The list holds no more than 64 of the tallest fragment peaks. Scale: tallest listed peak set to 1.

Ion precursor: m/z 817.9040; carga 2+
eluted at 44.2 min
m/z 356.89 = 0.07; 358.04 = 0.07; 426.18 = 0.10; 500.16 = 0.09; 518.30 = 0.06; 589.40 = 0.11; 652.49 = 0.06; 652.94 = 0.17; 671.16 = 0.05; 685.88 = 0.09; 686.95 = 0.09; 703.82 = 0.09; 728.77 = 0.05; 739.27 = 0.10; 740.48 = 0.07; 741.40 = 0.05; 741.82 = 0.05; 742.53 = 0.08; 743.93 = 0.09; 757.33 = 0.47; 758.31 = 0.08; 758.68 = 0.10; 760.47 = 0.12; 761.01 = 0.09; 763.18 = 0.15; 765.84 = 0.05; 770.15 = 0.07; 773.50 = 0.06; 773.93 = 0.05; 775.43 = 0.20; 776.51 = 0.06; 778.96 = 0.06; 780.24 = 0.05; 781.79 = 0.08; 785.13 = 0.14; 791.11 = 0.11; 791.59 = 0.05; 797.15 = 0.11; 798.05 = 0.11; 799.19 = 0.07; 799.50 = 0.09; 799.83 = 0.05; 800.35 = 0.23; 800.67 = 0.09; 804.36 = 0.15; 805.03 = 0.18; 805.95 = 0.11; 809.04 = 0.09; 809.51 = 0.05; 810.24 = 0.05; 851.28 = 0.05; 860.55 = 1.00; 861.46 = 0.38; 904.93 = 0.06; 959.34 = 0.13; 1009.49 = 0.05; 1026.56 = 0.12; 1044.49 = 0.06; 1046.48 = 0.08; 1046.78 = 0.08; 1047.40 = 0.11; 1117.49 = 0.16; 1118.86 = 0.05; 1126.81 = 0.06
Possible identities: {"AMESVASVPSADLTEK": "90%"}
Monoisotopic mass: 1633.7869 Da
Error: +4.0 ppm
Explained intensity: 42%
Observed mass: 1633.793 Da
Residues the ladder does not order: A1-E3, S4-V5, S7-V8, S10-K16
Assigned peaks: 763.18 -> y7, 860.55 -> y8, 1046.48 -> y10, 1117.49 -> y11, 652.49 -> y13^2, 518.30 -> b5, 589.40 -> b6, 775.43 -> b8, 500.16 -> b5-18, 757.33 -> b8-18, 959.34 -> y9 or b10, 809.04 -> p-18^2, 758.31 -> b8-18 iso1, 776.51 -> b8 iso1, 861.46 -> y8 iso1

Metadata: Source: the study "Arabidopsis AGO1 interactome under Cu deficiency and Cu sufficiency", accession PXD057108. The sample is from Arabidopsis thaliana. Conditions of this sample: strain: Col-0; material: seedlings; time: 12 days growth; extract: Strep-Tactin affinity purification of TST-AGO1 complexes. enzyme=trypsin. Note that the data were acquired on Orbitrap Fusion with CID fragmentation. Fragment masses are of low resolution, good to about 0.5 m/z.